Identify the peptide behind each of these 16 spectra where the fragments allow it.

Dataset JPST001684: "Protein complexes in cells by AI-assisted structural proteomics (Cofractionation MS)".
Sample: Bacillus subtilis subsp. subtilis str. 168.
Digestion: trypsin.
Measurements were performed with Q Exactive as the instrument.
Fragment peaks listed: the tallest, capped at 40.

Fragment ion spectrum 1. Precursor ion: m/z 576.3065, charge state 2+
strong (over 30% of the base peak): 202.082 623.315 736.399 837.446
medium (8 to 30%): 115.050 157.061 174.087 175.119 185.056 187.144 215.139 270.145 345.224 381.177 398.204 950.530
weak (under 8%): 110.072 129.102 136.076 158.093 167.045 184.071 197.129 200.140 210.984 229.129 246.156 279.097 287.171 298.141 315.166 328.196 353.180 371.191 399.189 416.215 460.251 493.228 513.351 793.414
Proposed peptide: SNITIYDVAR
P(correct): 99%
Lower-ranked matches: none
Labelled peaks: 136.076 imm. Y, 158.093 y1-NH3, 174.087 a2, 175.119 y1, 184.071 b2-H2O, 185.056 b2-NH3, 187.144 int IT-CO, 197.129 int IT-H2O, 202.082 b2, 215.139 int IT, 229.129 y2-NH3, 246.156 y2, 279.097 int YD, 287.171 a3, 298.141 b3-NH3, 315.166 b3, 328.196 y3-NH3, 345.224 y3, 398.204 b4-H2O, 399.189 b4-NH3, 416.215 b4, 460.251 y4, 493.228 int TIYD, 623.315 y5, 736.399 y6, 837.446 y7, 950.530 y8

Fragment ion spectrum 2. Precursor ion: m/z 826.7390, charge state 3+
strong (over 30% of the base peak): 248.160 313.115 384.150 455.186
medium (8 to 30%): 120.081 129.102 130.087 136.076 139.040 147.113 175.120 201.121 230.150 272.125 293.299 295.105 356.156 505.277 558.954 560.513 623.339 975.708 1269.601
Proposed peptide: [Gln->pyro-Glu]-QGSGAAYLNIFHRDINDFLDTK
P(correct): 90%
Lower-ranked matches: none
Labelled peaks: 120.081 imm. F, 129.102 y1-H2O, 130.087 y1-NH3, 136.076 imm. Y, 147.113 y1, 230.150 y2-H2O, 248.160 y2, 295.105 b4-H2O, 313.115 b4, 356.156 a5, 384.150 b5, 455.186 b6, 623.339 y5

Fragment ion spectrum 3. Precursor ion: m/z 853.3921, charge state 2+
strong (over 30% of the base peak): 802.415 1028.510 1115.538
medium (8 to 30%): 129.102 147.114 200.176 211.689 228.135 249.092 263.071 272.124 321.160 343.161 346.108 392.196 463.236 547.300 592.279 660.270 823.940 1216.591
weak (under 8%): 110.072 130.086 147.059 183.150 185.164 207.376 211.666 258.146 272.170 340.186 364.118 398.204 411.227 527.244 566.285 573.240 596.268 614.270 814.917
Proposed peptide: AGVDM[+15.9949]TSPEPIEAAC[+71.0371]K
P(correct): 90%
Lower-ranked matches: none
Labelled peaks: 129.102 y1-H2O, 130.086 y1-NH3, 147.114 y1, 228.135 b3, 249.092 int M[+15.9949]T, 263.071 int DM[+15.9949], 272.124 int GVD, 321.160 y2, 340.186 int EPI, 343.161 b4, 346.108 int DM[+15.9949]T-H2O, 364.118 int DM[+15.9949]T, 392.196 y3, 411.227 int PIEA, 463.236 y4, 527.244 b6-CH4SO, 566.285 int PEPIE, 573.240 b6-H2O, 592.279 y5, 660.270 b7-H2O, 802.415 y7, 1028.510 y9, 1115.538 y10, 1216.591 y11

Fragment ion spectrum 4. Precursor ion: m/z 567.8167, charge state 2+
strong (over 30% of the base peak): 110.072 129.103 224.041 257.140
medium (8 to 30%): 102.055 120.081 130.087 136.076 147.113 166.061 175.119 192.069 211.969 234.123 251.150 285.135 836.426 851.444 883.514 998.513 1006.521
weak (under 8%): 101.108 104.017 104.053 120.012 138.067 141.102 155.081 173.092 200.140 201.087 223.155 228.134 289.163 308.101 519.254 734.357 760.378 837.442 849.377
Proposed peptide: KGLGFITENR
P(correct): 90%
Lower-ranked matches: none
Labelled peaks: 101.108 a1, 102.055 imm. E, 120.081 imm. F, 175.119 y1, 289.163 y2, 519.254 y4, 836.426 y7

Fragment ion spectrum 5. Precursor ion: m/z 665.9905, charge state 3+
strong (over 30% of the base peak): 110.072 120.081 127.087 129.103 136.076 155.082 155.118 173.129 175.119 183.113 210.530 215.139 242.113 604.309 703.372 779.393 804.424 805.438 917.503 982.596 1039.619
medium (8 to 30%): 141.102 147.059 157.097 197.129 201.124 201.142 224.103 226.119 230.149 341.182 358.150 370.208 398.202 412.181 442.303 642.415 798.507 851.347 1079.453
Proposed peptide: YGHYVGC[+71.0371]VEITVDSVQR
P(correct): 90%
Lower-ranked matches: none
Labelled peaks: 110.072 imm. H, 136.076 imm. Y, 175.119 y1, 358.150 b3, 604.309 y5, 703.372 y6, 804.424 y7, 851.347 b7, 917.503 y8, 1079.453 b9

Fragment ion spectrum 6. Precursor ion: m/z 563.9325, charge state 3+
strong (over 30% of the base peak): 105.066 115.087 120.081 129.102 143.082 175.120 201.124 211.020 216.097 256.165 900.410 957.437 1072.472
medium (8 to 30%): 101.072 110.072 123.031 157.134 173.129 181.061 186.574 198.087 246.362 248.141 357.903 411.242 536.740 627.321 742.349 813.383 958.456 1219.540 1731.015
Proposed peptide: MDTYFDSVIDNLTR
P(correct): 60%
Lower-ranked matches: none
Labelled peaks: 120.081 imm. F, 175.120 y1, 1072.472 b9

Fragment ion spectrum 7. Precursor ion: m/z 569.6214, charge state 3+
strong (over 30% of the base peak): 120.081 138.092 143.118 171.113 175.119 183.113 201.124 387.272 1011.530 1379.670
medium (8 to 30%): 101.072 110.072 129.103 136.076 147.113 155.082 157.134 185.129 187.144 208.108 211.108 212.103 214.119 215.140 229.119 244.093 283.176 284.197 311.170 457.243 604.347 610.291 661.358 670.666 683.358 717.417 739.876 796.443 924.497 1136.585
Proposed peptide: EVVNEWRYEDLVR
P(correct): 90%
Lower-ranked matches: none
Labelled peaks: 136.076 imm. Y, 175.119 y1, 201.124 a2, 211.108 b2-H2O, 229.119 b2, 387.272 y3, 739.876 y11 2+, 1136.585 y8, 1379.670 y10

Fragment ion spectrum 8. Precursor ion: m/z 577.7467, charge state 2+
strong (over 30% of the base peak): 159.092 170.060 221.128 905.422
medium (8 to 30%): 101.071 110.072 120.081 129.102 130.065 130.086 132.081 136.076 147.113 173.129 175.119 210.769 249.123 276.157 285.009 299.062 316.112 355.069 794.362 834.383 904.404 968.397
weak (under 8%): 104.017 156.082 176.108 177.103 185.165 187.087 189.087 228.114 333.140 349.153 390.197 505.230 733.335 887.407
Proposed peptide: WC[+71.0371]EEM[+15.9949]LEK
P(correct): 90%
Lower-ranked matches: none
Labelled peaks: 129.102 y1-H2O, 130.086 y1-NH3, 147.113 y1, 159.092 imm. W, 276.157 y2, 333.140 a2, 794.362 y6, 904.404 y7-CH4SO, 968.397 y7

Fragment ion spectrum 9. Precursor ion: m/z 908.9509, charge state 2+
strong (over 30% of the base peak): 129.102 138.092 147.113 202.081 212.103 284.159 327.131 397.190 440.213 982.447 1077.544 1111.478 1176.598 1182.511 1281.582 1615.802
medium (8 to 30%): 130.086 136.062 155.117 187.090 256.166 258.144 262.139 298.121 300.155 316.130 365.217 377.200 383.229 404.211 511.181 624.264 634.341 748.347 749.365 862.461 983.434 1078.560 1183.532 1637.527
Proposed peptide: SNPNDLVTNIDKETEK
P(correct): 99%
Lower-ranked matches: none
Labelled peaks: 129.102 y1-H2O, 130.086 y1-NH3, 147.113 y1, 202.081 b2, 258.144 y2-H2O, 327.131 int PND, 377.200 y3, 440.213 int PNDL, 511.181 b5-NH3, 624.264 b6-NH3, 634.341 y5, 749.365 y6, 862.461 y7, 1077.544 y9, 1176.598 y10, 1615.802 y14

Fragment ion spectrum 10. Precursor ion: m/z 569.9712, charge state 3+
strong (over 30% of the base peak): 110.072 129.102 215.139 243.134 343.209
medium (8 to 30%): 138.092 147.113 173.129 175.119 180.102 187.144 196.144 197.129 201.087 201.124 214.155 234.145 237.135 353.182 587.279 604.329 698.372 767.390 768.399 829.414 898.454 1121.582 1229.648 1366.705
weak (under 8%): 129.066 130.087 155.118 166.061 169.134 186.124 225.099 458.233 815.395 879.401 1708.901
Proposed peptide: IEVHSLSIGGKEDPAR
P(correct): 99%
Lower-ranked matches: none
Labelled peaks: 110.072 imm. H, 173.129 int SL-CO, 175.119 y1, 186.124 int GK, 201.124 int SL, 215.139 a2, 225.099 int HS, 237.135 int VH, 243.134 b2, 343.209 y3, 458.233 y4, 587.279 y5, 767.390 b15 2+, 829.414 y8, 1229.648 y12, 1366.705 y13

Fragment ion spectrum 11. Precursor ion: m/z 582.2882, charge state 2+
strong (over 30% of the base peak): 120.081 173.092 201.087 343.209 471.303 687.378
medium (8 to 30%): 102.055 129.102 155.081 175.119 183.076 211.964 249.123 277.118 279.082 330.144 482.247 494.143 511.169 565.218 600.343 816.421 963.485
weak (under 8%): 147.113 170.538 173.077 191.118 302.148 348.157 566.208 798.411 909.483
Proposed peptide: EAFESEKPAR
P(correct): 99%
Lower-ranked matches: none
Labelled peaks: 102.055 a1, 120.081 imm. F, 173.092 a2, 175.119 y1, 183.076 b2-H2O, 201.087 b2, 249.123 int FE-CO, 277.118 int FE, 330.144 b3-H2O, 343.209 y3, 348.157 b3, 471.303 y4, 482.247 y8 2+, 600.343 y5, 687.378 y6, 798.411 y7-H2O, 816.421 y7, 963.485 y8

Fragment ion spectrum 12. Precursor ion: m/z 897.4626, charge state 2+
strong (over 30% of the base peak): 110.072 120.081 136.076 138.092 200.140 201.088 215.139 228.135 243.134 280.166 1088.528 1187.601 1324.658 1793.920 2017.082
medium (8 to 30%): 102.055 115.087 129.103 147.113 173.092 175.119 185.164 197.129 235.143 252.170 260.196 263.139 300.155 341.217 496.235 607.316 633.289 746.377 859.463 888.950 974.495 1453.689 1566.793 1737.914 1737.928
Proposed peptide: NLLEHVNDLIHFC[+71.0371]R
P(correct): 90%
Lower-ranked matches: none
Labelled peaks: 102.055 imm. E, 110.072 imm. H, 120.081 imm. F, 175.119 y1, 200.140 a2, 215.139 int LE-CO, 228.135 b2, 243.134 int LE, 341.217 b3, 496.235 y3, 607.316 b5, 633.289 y4, 746.377 y5, 859.463 y6, 888.950 p-NH3 2+, 974.495 y7, 1088.528 y8, 1187.601 y9, 1324.658 y10, 1453.689 y11, 1566.793 y12, 1793.920 p

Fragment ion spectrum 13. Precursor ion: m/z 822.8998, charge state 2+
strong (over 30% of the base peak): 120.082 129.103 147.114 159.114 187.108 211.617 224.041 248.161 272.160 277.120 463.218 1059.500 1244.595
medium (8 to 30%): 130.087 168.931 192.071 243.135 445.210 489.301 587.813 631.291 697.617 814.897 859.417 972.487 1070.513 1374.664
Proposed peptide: TGLEGQSLLDC[+71.0371]FYK
P(correct): 90%
Lower-ranked matches: none
Labelled peaks: 120.082 imm. F, 129.103 y1-H2O, 130.087 y1-NH3, 147.114 y1, 272.160 b3, 631.291 y4, 972.487 y7, 1244.595 y10

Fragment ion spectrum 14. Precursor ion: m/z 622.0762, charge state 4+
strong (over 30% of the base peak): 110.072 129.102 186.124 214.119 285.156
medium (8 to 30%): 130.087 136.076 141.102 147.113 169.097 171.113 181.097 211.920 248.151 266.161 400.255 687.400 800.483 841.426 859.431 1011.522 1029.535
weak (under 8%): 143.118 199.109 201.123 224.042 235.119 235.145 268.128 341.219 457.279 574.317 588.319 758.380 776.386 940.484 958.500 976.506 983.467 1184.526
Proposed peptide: HKPTYTPHVDTGDHVIIINAEK
P(correct): 90%
Lower-ranked matches: none
Labelled peaks: 110.072 imm. H, 129.102 y1-H2O, 130.087 y1-NH3, 136.076 imm. Y, 147.113 y1, 248.151 b2-H2O, 266.161 b2, 341.219 int IIN, 574.317 y5, 687.400 y6, 800.483 y7, 1011.522 y18 2+

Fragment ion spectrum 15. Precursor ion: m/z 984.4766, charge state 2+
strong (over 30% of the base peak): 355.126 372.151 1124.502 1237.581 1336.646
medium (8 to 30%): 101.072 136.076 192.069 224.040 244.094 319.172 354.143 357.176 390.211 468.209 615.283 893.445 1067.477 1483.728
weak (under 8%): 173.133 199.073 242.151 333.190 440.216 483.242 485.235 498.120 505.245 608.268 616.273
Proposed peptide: QDQLFVLGC[+71.0371]STSEVAGSR
P(correct): 90%
Lower-ranked matches: none
Labelled peaks: 101.072 a1, 242.151 int QL, 244.094 b2, 319.172 y3, 354.143 b3-H2O, 355.126 b3-NH3, 357.176 int DQL, 372.151 b3, 390.211 y4, 468.209 b4-NH3, 485.235 b4, 615.283 b5-NH3, 893.445 y9, 1067.477 y10, 1124.502 y11, 1237.581 y12, 1336.646 y13, 1483.728 y14

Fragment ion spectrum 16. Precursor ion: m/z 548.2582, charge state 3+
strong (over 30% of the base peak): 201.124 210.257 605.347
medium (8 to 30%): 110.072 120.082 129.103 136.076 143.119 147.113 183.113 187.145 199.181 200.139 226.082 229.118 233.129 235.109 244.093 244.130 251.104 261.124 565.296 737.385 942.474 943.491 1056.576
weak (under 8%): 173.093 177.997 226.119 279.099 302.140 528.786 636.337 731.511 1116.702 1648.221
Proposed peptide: EDIDYAAQTAAEAFK
P(correct): 90%
Lower-ranked matches: none
Labelled peaks: 120.082 imm. F, 129.103 y1-H2O, 136.076 imm. Y, 147.113 y1, 183.113 y3 2+, 565.296 y5, 636.337 y6, 737.385 y7